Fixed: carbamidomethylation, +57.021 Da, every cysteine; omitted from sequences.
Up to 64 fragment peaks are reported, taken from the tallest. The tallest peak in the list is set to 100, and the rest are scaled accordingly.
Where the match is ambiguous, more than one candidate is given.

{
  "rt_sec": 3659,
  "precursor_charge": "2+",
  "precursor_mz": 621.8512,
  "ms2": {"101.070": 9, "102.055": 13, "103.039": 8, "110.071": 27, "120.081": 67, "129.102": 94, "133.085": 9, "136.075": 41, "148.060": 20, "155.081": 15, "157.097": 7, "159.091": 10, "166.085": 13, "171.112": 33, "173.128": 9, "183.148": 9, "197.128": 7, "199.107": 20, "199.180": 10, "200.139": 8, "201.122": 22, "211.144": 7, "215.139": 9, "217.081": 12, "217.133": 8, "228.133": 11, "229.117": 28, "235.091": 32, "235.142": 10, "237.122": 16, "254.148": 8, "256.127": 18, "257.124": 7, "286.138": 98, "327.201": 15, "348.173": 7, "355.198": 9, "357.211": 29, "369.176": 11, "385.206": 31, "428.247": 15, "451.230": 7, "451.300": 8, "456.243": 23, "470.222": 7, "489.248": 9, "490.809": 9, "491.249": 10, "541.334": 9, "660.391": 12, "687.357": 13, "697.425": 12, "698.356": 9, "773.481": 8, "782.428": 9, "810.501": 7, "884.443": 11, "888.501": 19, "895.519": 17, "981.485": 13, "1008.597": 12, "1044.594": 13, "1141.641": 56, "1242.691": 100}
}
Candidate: TPGVDLAKILSE
Confidence: 99%
Mods: none | Elemental formula: C55H95N13O19 | Monoisotopic mass: 1241.6867 Da | Precursor mass error: +0.9 ppm | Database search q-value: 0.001 | Organism: Mus musculus
Assigned peaks: 148.06: y1 | 235.09: y2 | 348.17: y3 | 660.39: y6 | 773.48: y7 | 888.50: y8 | 1044.59: y10 | 1141.64: y11 | 199.11: b2 | 256.13: b3 | 355.20: b4 | 470.22: b5 | 782.43: b8 | 895.52: b9 | 1008.60: b10 | 217.08: y2-H2O | 171.11: a2 | 228.13: a3 | 327.20: a4 | 1242.69: precursor | 254.15: PGV internal | 369.18: PGVD internal | 385.21: GVDL internal | 428.25: DLAK internal | 102.06: Imm-E

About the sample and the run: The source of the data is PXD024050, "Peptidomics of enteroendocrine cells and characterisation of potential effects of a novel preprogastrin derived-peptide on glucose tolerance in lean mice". organism=Mus musculus. The peptides were analyzed without enzymatic digestion. MS/MS acquired on Q Exactive.